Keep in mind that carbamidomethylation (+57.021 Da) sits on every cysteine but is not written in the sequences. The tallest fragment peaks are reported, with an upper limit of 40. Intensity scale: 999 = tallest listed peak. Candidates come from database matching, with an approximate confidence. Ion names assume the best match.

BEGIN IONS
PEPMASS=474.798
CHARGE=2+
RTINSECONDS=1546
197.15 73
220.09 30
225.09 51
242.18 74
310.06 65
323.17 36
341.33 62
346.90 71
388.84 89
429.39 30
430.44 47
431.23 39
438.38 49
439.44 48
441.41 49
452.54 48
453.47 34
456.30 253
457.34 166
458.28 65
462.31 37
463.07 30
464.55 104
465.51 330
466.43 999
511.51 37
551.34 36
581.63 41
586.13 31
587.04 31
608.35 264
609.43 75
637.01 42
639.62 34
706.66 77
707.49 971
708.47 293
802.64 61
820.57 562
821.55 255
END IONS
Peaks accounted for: 310.06 [y2] | 438.38 [y3] | 551.34 [y4] | 608.35 [y5] | 707.49 [y6] | 820.57 [y7] | 242.18 [b2] | 341.33 [b3] | 511.51 [b5] | 639.62 [b6] | 802.64 [b7] | 225.09 [b2-17] | 323.17 [b3-18] | 465.51 [parent-18^2] | 609.43 [y5 13C] | 708.47 [y6 13C] | 821.55 [y7 13C]
Top candidate: KIVGLQYK
Estimated probability: 99%
PTMs: none | Theoretical neutral mass: 947.5804 Da | Share of listed intensity explained: 57% | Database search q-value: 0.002 | Specificity: one end was not made by the enzyme | Residues whose order the peaks leave open: none

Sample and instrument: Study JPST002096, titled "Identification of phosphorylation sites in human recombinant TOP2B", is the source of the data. Organism(s): Homo sapiens. The sample: strain: HEK293 (protein source); material: recombinant deubiquitinated TOP2B protein, gel band; treatment: ERK2 kinase; method: nano C18 LC-MS/MS, LTQ-Orbitrap Velos Pro, CID top-10. Digest: trypsin. Peptide fragmentation: CID. MS2 resolution: low (0.5 m/z tolerance).